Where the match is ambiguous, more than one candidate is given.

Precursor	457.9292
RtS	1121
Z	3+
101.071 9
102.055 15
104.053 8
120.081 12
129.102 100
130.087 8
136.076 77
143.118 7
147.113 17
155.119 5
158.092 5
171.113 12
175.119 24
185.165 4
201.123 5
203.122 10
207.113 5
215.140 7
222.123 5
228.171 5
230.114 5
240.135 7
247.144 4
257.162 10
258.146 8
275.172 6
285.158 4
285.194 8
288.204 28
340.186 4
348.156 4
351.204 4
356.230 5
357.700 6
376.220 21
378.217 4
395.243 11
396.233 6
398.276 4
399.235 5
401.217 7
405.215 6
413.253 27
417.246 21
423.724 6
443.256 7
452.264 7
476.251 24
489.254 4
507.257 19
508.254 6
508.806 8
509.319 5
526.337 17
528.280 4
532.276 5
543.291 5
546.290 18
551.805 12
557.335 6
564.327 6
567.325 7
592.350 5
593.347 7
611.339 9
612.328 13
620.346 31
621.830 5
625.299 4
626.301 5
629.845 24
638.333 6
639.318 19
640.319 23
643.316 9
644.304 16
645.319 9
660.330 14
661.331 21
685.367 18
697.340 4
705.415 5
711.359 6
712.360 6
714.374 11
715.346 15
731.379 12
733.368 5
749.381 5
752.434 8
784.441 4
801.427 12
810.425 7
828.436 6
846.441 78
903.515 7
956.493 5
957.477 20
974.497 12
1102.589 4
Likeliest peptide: IGVKQPELMTQK
Match confidence: very strong
Modifications: none
Error: +4.8 ppm
Backbone bonds with an ion: 11 of 11
Taxon: Cellulophaga lytica
Fragment annotation:
- 147.11: y(1) +K
- 275.17: y(2) +Q
- 376.22: y(3) +T
- 507.26: y(4) +M
- 620.35: y(5) +L
- 749.38: y(6) +E
- 846.44: y(7) +P
- 423.72: y(7)²⁺
- 974.50: y(8) +Q
- 1102.59: y(9) +K
- 551.81: y(9)²⁺
- 629.85: y(11)²⁺ +GV
- 171.11: b(2) +IG
- 398.28: b(4) +VK
- 526.34: b(5) +Q
- 752.43: b(7) +PE
- 129.10: y(1)-H2O
- 130.09: y(1)-NH3
- 257.16: y(2)-H2O
- 258.15: y(2)-NH3
- 489.25: y(4)-H2O
- 731.38: y(6)-H2O
- 828.44: y(7)-H2O
- 956.49: y(8)-H2O
- 957.48: y(8)-NH3
- 543.29: y(9)-NH3²⁺
- 143.12: a(2)
- 285.19: int. GVK
- 340.19: int. PEL
- 356.23: int. VKQ
- 413.25: int. GVKQ
- 101.07: Imm-Q
- 102.06: Imm-E
- 104.05: Imm-M

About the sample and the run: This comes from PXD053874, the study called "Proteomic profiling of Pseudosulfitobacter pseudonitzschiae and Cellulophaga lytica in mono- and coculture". The study's record names Cellulophaga lytica and Pseudosulfitobacter pseudonitzschiae. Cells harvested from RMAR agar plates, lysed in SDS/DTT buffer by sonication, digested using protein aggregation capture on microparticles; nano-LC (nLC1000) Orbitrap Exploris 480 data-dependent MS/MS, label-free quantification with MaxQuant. Recorded for this sample: material: cells from agar colonies; medium: RMAR agar (1.2% agar). The protein sample was treated with trypsin for digestion. Setup: Orbitrap Exploris 480, HCD.